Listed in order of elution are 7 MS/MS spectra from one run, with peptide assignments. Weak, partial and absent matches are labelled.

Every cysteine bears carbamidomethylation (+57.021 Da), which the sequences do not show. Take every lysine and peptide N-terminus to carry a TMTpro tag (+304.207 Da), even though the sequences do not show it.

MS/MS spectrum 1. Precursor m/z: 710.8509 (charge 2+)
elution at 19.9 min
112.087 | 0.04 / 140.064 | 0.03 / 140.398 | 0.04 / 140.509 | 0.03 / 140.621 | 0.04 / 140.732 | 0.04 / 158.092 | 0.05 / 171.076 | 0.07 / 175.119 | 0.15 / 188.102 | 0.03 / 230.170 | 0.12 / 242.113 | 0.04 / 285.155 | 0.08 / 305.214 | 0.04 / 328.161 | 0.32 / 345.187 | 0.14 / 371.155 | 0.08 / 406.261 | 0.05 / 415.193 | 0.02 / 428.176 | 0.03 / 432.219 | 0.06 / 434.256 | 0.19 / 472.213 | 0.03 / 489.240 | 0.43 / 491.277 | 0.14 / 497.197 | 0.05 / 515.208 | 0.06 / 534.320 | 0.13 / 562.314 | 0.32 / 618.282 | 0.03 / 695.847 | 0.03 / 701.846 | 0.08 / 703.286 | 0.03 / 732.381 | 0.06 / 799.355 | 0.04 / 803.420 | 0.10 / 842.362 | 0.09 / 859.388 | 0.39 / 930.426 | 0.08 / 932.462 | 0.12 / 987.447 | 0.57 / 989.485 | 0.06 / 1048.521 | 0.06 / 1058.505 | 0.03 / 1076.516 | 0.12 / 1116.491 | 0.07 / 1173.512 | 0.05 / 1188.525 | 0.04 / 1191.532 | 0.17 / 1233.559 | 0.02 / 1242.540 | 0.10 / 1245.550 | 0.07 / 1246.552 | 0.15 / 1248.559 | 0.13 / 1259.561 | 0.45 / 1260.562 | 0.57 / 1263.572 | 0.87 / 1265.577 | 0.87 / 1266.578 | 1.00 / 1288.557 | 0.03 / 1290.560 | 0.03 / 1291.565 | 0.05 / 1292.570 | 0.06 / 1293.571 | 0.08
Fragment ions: 175.119 -> y1 +R | 345.187 -> y3 +P(ox)G | 432.219 -> y4 +S | 489.240 -> y5 +G | 618.282 -> y6 +E | 859.388 -> y9 +P(ox)GA | 930.426 -> y10 +A | 987.447 -> y11 +G | 434.256 -> b1 +E | 491.277 -> b2 +G | 562.314 -> b3 +A | 732.381 -> b5 +P(ox)G | 803.420 -> b6 +A | 932.462 -> b7 +E | 989.485 -> b8 +G | 1076.516 -> b9 +S | 158.092 -> y1-NH3 | 328.161 -> y3-NH3 | 415.193 -> y4-NH3 | 472.213 -> y5-NH3 | 842.362 -> y9-NH3 | 1058.505 -> b9-H2O | 406.261 -> a1 | 534.320 -> a3 | 1048.521 -> a9 | 701.846 -> p-H2O++ | 242.113 -> internal GAP(ox) | 371.155 -> internal P(ox)GAE | 428.176 -> internal P(ox)GAEG | 515.208 -> internal P(ox)GAEGS | 112.087 -> immonium R-NH3 | 305.214 -> cleaved tag
Shortlist:
1. EGAP(ox)GAEGSP(ox)GR - 75%

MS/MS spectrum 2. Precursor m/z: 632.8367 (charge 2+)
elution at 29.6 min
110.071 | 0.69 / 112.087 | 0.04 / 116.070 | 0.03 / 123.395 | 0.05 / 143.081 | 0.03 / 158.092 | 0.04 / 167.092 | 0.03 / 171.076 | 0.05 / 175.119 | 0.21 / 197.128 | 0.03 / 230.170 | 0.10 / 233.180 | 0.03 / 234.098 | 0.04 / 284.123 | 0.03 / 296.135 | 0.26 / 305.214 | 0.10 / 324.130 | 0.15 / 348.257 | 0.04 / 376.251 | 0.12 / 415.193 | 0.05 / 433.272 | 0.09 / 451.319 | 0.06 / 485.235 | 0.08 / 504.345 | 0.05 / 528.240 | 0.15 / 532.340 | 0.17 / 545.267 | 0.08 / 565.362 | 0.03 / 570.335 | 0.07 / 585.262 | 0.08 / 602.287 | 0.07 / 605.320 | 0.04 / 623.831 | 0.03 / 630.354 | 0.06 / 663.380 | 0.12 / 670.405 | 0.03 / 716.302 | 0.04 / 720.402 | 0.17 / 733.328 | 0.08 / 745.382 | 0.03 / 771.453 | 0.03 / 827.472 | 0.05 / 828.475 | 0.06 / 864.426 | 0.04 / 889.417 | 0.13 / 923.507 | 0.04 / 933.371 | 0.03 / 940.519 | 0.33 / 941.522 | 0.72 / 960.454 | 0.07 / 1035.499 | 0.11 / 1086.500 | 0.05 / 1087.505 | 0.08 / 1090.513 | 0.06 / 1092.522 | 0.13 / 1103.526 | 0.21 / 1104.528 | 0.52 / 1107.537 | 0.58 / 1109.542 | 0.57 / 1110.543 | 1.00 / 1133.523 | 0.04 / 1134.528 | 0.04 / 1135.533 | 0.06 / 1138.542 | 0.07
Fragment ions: 175.119 -> y1 +R | 545.267 -> y5 | 602.287 -> y6 +G | 733.328 -> y7 +M | 889.417 -> y9 +GV | 376.251 -> b1 +A | 433.272 -> b2 +G | 532.340 -> b3 +V | 663.380 -> b4 +M | 720.402 -> b5 +G | 158.092 -> y1-NH3 | 415.193 -> y4-NH3 | 528.240 -> y5-NH3 | 585.262 -> y6-NH3 | 716.302 -> y7-NH3 | 348.257 -> a1 | 504.345 -> a3 | 623.831 -> p-H2O++ | 112.087 -> immonium R-NH3 | 305.214 -> cleaved tag
Shortlist:
1. AGVMGP(ox)P(ox)GSR - 70%

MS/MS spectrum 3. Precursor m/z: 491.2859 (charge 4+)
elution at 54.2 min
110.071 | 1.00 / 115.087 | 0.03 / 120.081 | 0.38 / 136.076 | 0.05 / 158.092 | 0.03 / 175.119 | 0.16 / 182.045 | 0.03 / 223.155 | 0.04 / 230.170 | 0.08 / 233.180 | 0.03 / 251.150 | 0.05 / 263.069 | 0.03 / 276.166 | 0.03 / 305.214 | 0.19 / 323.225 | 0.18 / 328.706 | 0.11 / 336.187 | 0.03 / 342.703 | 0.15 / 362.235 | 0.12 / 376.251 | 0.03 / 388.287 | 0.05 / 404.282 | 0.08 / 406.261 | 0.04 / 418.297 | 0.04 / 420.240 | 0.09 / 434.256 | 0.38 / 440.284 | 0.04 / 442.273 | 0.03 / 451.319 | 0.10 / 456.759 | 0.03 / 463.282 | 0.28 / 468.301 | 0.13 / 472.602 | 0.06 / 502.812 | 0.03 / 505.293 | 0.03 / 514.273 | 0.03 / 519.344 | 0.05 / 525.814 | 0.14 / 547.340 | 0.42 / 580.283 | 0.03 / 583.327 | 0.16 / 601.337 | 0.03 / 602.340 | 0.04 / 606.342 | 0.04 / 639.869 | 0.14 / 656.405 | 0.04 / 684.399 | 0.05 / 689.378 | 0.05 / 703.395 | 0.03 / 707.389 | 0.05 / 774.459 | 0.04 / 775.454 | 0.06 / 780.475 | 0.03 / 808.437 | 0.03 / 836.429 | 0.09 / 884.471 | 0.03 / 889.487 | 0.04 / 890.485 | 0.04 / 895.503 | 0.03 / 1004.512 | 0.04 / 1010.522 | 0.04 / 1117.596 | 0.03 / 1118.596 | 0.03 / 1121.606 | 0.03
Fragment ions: 175.119 -> y1 +R | 276.166 -> y2 +T | 468.301 -> y5++ +NKL | 525.814 -> y6++ +N(deam) | 583.327 -> y7++ +D | 639.869 -> y8++ +L | 472.602 -> y9+++ +H | 434.256 -> b1 +E | 547.340 -> b2 +L | 684.399 -> b3 +H | 342.703 -> b3++ | 456.759 -> b5++ +LD | 514.273 -> b6++ +N(deam) | 158.092 -> y1-NH3 | 406.261 -> a1 | 519.344 -> a2 | 656.405 -> a3 | 223.155 -> internal LH-CO | 251.150 -> internal LH | 110.071 -> immonium H | 305.214 -> cleaved tag
Shortlist:
1. ELHLDN(deam)NKLTR - 99%
Theoretical neutral mass: 1961.1191 Da
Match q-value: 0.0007

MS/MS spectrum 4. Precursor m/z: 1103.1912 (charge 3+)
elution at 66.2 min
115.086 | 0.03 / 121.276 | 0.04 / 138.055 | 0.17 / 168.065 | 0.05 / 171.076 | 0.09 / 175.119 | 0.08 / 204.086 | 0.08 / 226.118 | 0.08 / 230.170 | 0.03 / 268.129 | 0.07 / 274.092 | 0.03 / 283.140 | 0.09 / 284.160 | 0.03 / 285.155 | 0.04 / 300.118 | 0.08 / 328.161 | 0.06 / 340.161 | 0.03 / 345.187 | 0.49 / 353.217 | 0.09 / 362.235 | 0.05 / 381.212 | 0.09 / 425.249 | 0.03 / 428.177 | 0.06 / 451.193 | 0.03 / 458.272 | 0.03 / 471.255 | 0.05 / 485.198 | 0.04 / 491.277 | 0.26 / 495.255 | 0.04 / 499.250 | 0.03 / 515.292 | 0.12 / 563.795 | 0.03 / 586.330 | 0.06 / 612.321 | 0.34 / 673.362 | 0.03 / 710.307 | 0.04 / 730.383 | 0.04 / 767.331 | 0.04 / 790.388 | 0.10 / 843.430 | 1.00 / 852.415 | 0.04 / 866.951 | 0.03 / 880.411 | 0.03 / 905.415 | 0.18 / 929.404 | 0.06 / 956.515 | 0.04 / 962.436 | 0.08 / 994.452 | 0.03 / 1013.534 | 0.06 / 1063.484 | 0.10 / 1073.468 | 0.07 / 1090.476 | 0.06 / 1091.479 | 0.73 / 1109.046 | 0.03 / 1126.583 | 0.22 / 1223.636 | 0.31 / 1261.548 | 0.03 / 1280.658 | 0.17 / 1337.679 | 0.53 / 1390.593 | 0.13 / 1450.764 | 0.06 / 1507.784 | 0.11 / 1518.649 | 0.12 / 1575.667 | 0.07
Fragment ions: 175.119 -> y1 +R | 345.187 -> y3 +P(ox)G | 458.272 -> y4 +L | 515.292 -> y5 +G | 586.330 -> y6 +A | 673.362 -> y7 +S | 730.383 -> y8 +G | 843.430 -> y9 +P(ox) | 956.515 -> y10 +L | 1013.534 -> y11 +G | 1126.583 -> y12 +P(ox) | 563.795 -> y12++ | 1223.636 -> y13 +P | 612.321 -> y13++ | 1280.658 -> y14 +G | 1337.679 -> y15 +G | 1450.764 -> y16 +L | 1507.784 -> y17 +G | 866.951 -> y19++ +PQ | 1109.046 -> y24++ | 362.235 -> b1 +G | 491.277 -> b2 +E | 790.388 -> b5 +P(ox)GE | 905.415 -> b6 +D | 962.436 -> b7 +G | 1091.479 -> b8 +E | 1261.548 -> b10 +P(ox)G | 1390.593 -> b11 +E | 1518.649 -> b12 +Q | 1575.667 -> b13 +G | 328.161 -> y3-NH3 | 285.155 -> y6-NH3++ | 1073.468 -> b8-H2O | 1063.484 -> a8 | 171.076 -> internal P(ox)G | 226.118 -> internal PQ | 268.129 -> internal GPP(ox) | 283.140 -> internal QGP | 284.160 -> internal P(ox)GL | 300.118 -> internal EP(ox)G | 340.161 -> internal GPQG | 381.212 -> internal PP(ox)GL | 428.177 -> internal P(ox)GEQ | 485.198 -> internal P(ox)GEQG | 499.250 -> internal P(ox)GSAGL
Shortlist:
1. GEP(ox)GEDGEP(ox)GEQGPQGLGGPP(ox)GLP(ox)GSAGLP(ox)GR - 70%

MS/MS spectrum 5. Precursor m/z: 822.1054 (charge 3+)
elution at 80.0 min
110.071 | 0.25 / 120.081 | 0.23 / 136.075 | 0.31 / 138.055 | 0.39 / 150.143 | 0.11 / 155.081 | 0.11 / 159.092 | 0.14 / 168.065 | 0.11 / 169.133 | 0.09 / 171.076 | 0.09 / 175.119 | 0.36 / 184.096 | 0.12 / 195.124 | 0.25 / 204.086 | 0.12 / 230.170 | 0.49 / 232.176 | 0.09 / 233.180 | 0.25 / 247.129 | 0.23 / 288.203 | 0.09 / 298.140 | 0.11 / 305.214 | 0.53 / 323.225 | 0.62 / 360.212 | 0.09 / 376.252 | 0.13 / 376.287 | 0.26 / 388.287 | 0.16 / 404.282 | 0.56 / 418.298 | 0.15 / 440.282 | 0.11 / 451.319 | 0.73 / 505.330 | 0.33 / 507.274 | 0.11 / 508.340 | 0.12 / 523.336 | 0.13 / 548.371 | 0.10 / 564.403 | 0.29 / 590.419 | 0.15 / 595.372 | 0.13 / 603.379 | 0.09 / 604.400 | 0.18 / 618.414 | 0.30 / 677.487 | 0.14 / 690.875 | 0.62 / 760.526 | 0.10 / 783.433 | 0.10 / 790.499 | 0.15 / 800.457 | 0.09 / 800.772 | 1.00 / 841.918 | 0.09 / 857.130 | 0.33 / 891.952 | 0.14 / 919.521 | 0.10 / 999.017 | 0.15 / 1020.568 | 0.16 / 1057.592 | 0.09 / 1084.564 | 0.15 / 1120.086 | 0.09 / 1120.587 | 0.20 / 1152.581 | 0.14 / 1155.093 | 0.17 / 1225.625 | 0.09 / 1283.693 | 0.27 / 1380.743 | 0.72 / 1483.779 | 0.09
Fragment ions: nothing assigned
Shortlist: unknown

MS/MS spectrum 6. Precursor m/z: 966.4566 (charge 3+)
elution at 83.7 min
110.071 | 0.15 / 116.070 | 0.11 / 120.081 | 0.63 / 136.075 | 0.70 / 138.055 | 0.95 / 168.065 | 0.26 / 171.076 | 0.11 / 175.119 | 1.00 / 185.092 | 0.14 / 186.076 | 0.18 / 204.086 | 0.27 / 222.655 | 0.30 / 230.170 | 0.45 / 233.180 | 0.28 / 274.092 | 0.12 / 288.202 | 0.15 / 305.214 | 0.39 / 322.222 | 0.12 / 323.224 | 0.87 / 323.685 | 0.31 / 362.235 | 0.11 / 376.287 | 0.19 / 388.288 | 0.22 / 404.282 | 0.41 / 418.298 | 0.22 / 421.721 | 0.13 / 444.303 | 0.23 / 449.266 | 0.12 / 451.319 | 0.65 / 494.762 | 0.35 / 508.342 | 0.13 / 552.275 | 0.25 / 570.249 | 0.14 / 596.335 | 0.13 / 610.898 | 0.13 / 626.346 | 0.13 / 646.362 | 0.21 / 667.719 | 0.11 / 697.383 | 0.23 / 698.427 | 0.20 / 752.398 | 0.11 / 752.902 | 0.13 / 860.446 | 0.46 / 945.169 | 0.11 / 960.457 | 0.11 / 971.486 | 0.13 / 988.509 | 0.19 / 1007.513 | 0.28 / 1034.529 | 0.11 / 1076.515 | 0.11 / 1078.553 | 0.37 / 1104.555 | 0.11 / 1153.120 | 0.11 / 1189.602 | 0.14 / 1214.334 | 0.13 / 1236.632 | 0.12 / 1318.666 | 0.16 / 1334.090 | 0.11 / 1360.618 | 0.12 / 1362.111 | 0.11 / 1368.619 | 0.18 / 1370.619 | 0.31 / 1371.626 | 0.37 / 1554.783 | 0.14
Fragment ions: 175.119 -> y1 +R | 444.303 -> y3 +IR | 222.655 -> y3++ | 646.362 -> y5 +SD | 323.685 -> y5++ | 988.509 -> y8 +NLD | 494.762 -> y8++ | 552.275 -> y9++ +D | 362.235 -> b1 +G | 449.266 -> b2 +S | 596.335 -> b3 +F | 697.383 -> b4 +T | 860.446 -> b5 +Y | 1007.513 -> b6 +F | 1078.553 -> b7 +A | 971.486 -> y8-NH3 | 960.457 -> p-H2O+++ | 120.081 -> immonium F | 136.075 -> immonium Y | 305.214 -> cleaved tag
Shortlist:
1. GSFTYFAPSNEAW(diox)DNLDSDIRR - 80%

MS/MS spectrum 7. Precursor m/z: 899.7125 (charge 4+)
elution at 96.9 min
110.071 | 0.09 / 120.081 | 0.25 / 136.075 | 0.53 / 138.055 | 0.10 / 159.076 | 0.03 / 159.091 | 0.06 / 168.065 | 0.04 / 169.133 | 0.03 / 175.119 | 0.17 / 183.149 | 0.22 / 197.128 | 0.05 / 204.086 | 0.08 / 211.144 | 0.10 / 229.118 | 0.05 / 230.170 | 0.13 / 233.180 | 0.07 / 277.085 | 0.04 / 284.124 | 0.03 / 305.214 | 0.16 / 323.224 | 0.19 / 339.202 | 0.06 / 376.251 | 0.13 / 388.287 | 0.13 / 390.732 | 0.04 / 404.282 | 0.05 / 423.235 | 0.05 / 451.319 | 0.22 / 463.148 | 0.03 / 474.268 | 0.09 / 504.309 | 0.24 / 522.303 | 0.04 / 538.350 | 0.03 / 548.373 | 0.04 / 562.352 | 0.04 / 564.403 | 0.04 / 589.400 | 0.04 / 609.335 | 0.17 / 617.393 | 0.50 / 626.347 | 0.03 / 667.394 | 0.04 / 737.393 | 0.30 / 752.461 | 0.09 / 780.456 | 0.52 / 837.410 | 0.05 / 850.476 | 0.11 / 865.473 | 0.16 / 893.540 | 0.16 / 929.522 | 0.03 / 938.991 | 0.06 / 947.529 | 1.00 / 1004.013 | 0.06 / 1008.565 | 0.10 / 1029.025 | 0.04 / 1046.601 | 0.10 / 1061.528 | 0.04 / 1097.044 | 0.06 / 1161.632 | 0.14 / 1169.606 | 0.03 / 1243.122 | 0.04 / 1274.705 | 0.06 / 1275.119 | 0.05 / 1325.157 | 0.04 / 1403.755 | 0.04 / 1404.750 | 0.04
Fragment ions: 175.119 -> y1 +R | 423.235 -> y3 +FT | 522.303 -> y4 +V | 609.335 -> y5 +S | 737.393 -> y6 +Q | 850.476 -> y7 +I | 947.529 -> y8 +P | 474.268 -> y8++ | 1046.601 -> y9 +V | 1161.632 -> y10 +D | 1274.705 -> y11 +L | 1403.755 -> y12 +E | 376.251 -> b1 +A | 504.309 -> b2 +Q | 617.393 -> b3 +L | 780.456 -> b4 +Y | 893.540 -> b5 +I | 1008.565 -> b6 +D | 865.473 -> b9++ +CEK | 938.991 -> b10++ +M(ox) | 1275.119 -> b16++ | 929.522 -> y8-H2O | 589.400 -> a3 | 752.461 -> a4 | 169.133 -> internal VP-CO | 183.149 -> internal PI-CO | 197.128 -> internal VP | 211.144 -> internal PI | 229.118 -> internal ID | 277.085 -> internal M(ox)E | 339.202 -> internal PIQ | 463.148 -> internal M(ox)EN(deam)A | 562.352 -> internal EK | 837.410 -> internal DCEK | 120.081 -> immonium F | 136.075 -> immonium Y | 305.214 -> cleaved tag | 1404.750 -> y12 isotope
Shortlist:
1. AQLYIDCEKM(ox)EN(deam)AELDVPIQSVFTR picked at isotope +1 - 90%
Theoretical neutral mass: 3593.8243 Da

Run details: Sample organism: Homo sapiens. Protease for the digest: trypsin. Mass spectrometer: Orbitrap Exploris 480. Fragmentation method: HCD.